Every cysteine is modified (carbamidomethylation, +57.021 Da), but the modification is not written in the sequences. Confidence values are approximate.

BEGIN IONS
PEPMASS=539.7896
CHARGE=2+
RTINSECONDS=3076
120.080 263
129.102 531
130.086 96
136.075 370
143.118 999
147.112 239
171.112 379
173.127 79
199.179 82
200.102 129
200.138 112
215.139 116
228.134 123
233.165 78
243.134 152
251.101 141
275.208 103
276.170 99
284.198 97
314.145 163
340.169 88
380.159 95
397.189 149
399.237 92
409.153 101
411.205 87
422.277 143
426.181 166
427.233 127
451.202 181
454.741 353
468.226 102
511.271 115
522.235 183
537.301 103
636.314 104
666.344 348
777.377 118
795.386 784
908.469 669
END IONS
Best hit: GLLEEDFKK - almost certain
PTMs: none
Formula: C49H79N11O16
Explained intensity: 66%
Order not fixed by the main ion series: G1-L2
Fragment matches: 120.080: imm F; 129.102: y1-H2O+; 130.086: y1-NH3+; 143.118: a2+; 147.112: y1+; 171.112: b2+; 215.139: internal-LE-CO; 243.134: internal-LE; 275.208: y2+; 276.170: internal-FK; 284.198: b3+; 422.277: y3+; 454.741: y7++; 537.301: y4+; 666.344: y5+; 777.377: y6-H2O+; 795.386: y6+; 908.469: y7+

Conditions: organism=Cricetulus griseus. The study asks how lowering culture temperature changes the proteome of a monoclonal antibody-producing CHO-K1 cell line. Shake-flask cultures were grown at 37 °C, and after 48 h some flasks were shifted to 31 °C while the others stayed at 37 °C. Cells were sampled for label-free LC-MS/MS proteomics. Cells were lysed in RIPA buffer with sonication, then digested with trypsin by semi-automated SP3. Peptides were separated by nano C18 reversed-phase LC with a 150 min gradient and analysed by Orbitrap DDA (top 20 HCD) in positive mode. Sample conditions: strain: CHO-K1 (monoclonal antibody producing); material: cells; medium: SFM-II; treatment: temperature shift to 31 °C. Digestion was done with trypsin. Tandem mass spectra were obtained on Orbitrap Eclipse by means of HCD fragmentation.